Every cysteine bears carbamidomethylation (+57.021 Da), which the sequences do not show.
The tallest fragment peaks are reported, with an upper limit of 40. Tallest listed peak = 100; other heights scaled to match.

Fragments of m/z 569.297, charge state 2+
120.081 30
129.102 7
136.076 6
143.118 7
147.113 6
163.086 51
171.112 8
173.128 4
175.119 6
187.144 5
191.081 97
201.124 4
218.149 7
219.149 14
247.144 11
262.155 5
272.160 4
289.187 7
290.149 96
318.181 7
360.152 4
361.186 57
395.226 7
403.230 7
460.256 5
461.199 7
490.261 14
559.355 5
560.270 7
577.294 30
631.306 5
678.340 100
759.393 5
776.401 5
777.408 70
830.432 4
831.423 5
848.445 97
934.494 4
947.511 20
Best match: (carb)-FVAVTSSNAAK, probability 99%
PTMs: carbamylation on the N-terminus
Formula: C49H80N14O17
Calculated mass: 1136.5826 Da
Explained intensity: 90%
Source protein: Dihydropyrimidinase-related protein 5 (DPYSL5, Q9BPU6)
Position in protein: 373-383
Neutral mass: 1136.579 Da
Identified fragments: 120.081 [immonium F], 129.102 [y1-H2O], 143.118 [int. VA-CO], 147.113 [y1], 163.086 [a1], 171.112 [int. VA], 191.081 [b1], 201.124 [y2-NH3], 218.149 [y2], 262.155 [a2], 272.160 [y3-NH3], 289.187 [y3], 290.149 [b2], 360.152 [int. SSNA], 361.186 [b3], 403.230 [y4], 460.256 [b4], 490.261 [y5], 560.270 [y6-NH3], 577.294 [y6], 678.340 [y7], 759.393 [y8-H2O], 777.408 [y8], 830.432 [y9-H2O], 831.423 [y9-NH3], 848.445 [y9], 947.511 [y10]

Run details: The specimen is from Homo sapiens. Conditions of this sample: run type: fraction series; strain: HEK293; material: cells; fraction: 08. Enzyme used for proteolysis: trypsin. The fragments were produced by HCD.